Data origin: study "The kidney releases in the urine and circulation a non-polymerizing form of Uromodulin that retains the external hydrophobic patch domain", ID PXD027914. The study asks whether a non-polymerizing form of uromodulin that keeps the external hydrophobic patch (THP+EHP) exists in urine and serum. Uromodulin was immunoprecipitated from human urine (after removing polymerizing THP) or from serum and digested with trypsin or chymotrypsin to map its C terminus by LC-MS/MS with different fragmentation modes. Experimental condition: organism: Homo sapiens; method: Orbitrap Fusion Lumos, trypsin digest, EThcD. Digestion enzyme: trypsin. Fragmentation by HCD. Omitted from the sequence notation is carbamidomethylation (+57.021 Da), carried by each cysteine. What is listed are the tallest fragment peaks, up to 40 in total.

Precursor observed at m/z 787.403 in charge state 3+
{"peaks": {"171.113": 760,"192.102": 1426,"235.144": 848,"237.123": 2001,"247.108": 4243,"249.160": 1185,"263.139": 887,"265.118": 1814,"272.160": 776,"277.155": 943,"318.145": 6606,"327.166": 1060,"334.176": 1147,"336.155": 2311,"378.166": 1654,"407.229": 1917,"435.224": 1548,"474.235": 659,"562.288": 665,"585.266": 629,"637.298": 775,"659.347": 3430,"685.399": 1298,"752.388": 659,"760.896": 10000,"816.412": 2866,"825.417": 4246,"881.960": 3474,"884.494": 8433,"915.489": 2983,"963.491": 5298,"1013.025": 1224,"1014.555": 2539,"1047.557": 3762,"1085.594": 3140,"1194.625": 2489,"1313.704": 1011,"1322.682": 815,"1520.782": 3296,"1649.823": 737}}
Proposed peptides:
#1 YTAVYIEPTQFYPKPQATSR, 99%
Modified residues: none
Chemical formula: C110H162N26O32
Monoisotopic mass: 2359.1848 Da
Intensity explained: 84%
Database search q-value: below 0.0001
Precursor neutral mass: 2359.187 Da
Residues whose order the peaks leave open: Y1-T2, P8-T9, P13-K14, P15-R20
Peaks accounted for:
mz,ion
760.896,y13^2
884.494,y8
318.145,b3-H2O
963.491,y16^2
825.417,y14^2
247.108,b2-H2O
1047.557,y9
881.960,y15^2
659.347,y6
1520.782,y13
816.412,y14-H2O^2
1194.625,y10
336.155,b3
237.123,a2
407.229,a4
265.118,b2
435.224,b4
1013.025,y17^2
249.160,YI-CO internal
334.176,AVY internal
327.166,PTQ internal
277.155,YI internal
263.139,VY internal
235.144,VY-CO internal
1322.682,y11
272.160,TAV internal
637.298,PTQFY internal
171.113,AV internal
1649.823,y14
474.235,PTQF internal
752.388,y13-NH3^2